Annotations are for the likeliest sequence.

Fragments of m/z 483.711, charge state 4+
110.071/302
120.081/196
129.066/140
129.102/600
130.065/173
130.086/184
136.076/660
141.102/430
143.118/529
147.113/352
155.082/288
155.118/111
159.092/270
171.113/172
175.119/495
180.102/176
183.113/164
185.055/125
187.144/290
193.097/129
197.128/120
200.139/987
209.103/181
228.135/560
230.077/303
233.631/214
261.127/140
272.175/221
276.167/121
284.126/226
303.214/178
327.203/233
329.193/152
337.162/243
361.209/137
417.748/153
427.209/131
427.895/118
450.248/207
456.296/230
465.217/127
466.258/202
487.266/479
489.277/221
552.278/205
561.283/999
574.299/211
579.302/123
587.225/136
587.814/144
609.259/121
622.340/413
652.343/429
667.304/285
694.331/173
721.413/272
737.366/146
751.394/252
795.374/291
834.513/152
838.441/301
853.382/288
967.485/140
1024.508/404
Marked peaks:
* 136.08 = imm(Y)
* 175.12 = y1
* 110.07 = imm(H)
* 159.09 = imm(W)
* 337.16 = b3
* 450.25 = b4
* 209.10 = b2
* 427.21 = y3
Proposed peptide: AHQLVM[Oxidation]EGYNWC[Carbamidomethyl]HDR (confidence 0.90)
Modified residues: oxidation on M6 and carbamidomethylation on C12
Calculated mass: 1930.8203 Da
Explained intensity: 15%
Neutral mass: 1930.815 Da

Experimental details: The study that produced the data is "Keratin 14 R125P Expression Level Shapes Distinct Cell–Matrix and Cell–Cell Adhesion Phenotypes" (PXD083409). The sample was obtained from Homo sapiens. The sample: material: integrin adhesion complexes from keratinocytes; time: 72 h culture; extract: DTBP-crosslinked integrin adhesion complex isolation, in-gel trypsin digestion. Digestion protease: trypsin. Acquired on Q Exactive HF.